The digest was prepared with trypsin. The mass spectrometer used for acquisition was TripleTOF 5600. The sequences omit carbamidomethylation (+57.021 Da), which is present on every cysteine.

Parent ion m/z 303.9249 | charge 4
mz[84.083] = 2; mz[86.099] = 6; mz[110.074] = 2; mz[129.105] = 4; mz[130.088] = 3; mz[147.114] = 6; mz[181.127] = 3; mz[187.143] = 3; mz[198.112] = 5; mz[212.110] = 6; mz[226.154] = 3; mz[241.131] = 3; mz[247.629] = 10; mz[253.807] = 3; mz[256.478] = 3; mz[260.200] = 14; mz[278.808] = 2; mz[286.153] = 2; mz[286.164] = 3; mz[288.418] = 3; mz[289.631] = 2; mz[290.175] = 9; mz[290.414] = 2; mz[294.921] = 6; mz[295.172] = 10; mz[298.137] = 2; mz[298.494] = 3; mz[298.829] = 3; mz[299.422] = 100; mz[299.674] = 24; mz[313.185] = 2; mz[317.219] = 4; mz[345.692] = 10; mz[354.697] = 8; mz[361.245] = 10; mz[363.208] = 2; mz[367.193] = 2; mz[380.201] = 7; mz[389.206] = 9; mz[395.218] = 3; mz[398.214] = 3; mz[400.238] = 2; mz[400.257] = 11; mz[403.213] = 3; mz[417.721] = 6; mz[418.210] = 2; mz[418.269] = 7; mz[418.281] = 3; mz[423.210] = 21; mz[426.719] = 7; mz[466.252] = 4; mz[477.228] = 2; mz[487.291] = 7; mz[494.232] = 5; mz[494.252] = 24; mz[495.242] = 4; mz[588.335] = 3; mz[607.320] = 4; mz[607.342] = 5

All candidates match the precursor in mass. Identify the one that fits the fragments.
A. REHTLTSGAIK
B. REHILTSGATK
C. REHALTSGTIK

Choose C, REHALTSGTIK. Matched b and y ions: 5 for A, 5 for B and 13 for C.

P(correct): 0.99
Fragment annotation: 86.099 L/I immonium | 110.074 H immonium | 129.105 y1-H2O | 130.088 y1-NH3 | 147.114 y1 | 181.127 y3++ | 212.110 b3++ | 247.629 b4++ | 260.200 y2 | 286.153 b2 | 299.422 p-H2O++++ | 299.674 p-NH3++++ | 345.692 b6-H2O++ | 354.697 b6++ | 361.245 y3 | 389.206 b7-H2O++ | 395.218 a3 | 398.214 b7++ | 400.257 y4-H2O | 417.721 b8-H2O++ | 418.210 b8-NH3++ | 418.269 y4 | 423.210 b3 | 426.719 b8++ | 466.252 a4 | 477.228 b4-NH3 | 487.291 y5-H2O | 494.252 b4 | 588.335 y6-H2O | 607.342 b5